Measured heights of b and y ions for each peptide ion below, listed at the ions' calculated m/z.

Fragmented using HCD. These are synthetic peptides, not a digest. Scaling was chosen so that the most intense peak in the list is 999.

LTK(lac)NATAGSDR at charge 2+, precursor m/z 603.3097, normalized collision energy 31
175.119(356) "y1"; 215.139(146) "b2"; 253.122(5) "y5^2"; 290.146(68) "y2"; 339.164(7) "y7^2"; 377.178(75) "y3"; 386.714(9) "b7^2"; 396.186(36) "y8^2"; 415.255(23) "b3"; 434.199(310) "y4";
496.244(195) "y9^2"; 505.237(259) "y5"; 516.254(31) "b10^2"; 529.298(58) "b4"; 546.768(89) "y10^2"; 600.335(57) "b5"; 606.284(522) "y6"; 677.321(520) "y7"; 772.420(3) "b7"; 791.364(999) "y8";
991.480(279) "y9"; 1092.528(59) "y10"

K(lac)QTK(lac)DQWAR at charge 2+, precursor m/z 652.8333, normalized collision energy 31
175.119(637) "y1"; 246.156(200) "y2"; 329.182(547) "b2"; 373.190(53) "b5^2"; 430.230(200) "b3"; 432.235(290) "y3"; 488.746(27) "y7^2"; 560.294(198) "y4"; 675.321(224) "y5"; 873.431(36) "b6";
875.437(380) "y6"; 976.485(999) "y7"; 1059.510(20) "b7"; 1104.543(177) "y8"; 1130.548(21) "b8"

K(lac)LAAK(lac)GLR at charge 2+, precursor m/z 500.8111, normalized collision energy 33
175.119(226) "y1"; 288.203(15) "y2"; 314.207(154) "b2"; 345.224(63) "y3"; 385.245(91) "b3"; 456.282(12) "b4"; 545.341(72) "y4"; 616.378(184) "y5"; 687.415(999) "y6"; 800.499(259) "y7"

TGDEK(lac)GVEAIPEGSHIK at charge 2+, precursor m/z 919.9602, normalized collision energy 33
147.113(36) "y1"; 159.076(27) "b2"; 260.197(25) "y2"; 274.103(129) "b3"; 397.256(82) "y3"; 403.146(76) "b4"; 480.219(27) "b9^2"; 484.288(21) "y4"; 541.309(135) "y5"; 603.262(82) "b5";
660.284(75) "b6"; 759.352(45) "b7"; 767.405(999) "y7"; 880.489(156) "y8"; 888.395(27) "b8"; 951.526(185) "y9"; 959.432(63) "b9"; 1080.568(268) "y10"; 1179.637(75) "y11"; 1236.658(320) "y12";
1436.774(58) "y13"

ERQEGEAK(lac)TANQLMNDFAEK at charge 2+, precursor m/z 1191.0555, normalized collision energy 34
147.113(416) "y1"; 347.193(672) "y3"; 494.261(941) "y4"; 543.252(312) "b4"; 609.288(418) "y5"; 723.331(385) "y6"; 729.316(658) "b6"; 854.371(575) "y7"; 967.455(339) "y8"; 1000.469(999) "b8";
1101.517(479) "b9"; 1286.597(385) "b11"; 1414.656(413) "b12"; 1527.740(527) "b13"; 1658.780(322) "b14"; 1887.850(523) "b16"

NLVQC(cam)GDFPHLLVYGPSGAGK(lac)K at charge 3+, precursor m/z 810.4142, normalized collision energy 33
147.113(104) "y1"; 228.134(999) "b2"; 310.174(82) "y6^2"; 327.203(548) "b3"; 347.229(112) "y2"; 358.701(59) "y7^2"; 404.250(223) "y3"; 455.261(22) "b4"; 475.287(104) "y4"; 532.309(139) "y5";
619.341(90) "y6"; 699.891(77) "y13^2"; 716.394(300) "y7"; 748.417(130) "y14^2"; 773.415(594) "y8"; 821.951(69) "y15^2"; 879.465(65) "y16^2"; 907.975(81) "y17^2"; 936.479(665) "y9"; 1035.547(415) "y10";
1148.631(407) "y11"; 1261.715(219) "y12"; 1398.774(99) "y13"; 1495.827(270) "y14"

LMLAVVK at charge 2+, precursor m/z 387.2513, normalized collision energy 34
147.113(719) "y1"; 245.132(564) "b2"; 246.181(999) "y2"; 345.250(332) "y3"; 358.216(29) "b3"; 416.287(387) "y4"; 529.371(545) "y5"; 660.411(227) "y6"

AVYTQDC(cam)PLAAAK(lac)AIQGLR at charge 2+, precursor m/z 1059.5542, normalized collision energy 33
171.113(146) "b2"; 175.119(378) "y1"; 473.283(131) "y4"; 657.404(130) "y6"; 915.956(140) "b17^2"; 928.557(232) "y8"; 999.595(468) "y9"; 1070.632(241) "y10"; 1183.716(128) "y11"; 1280.769(999) "y12"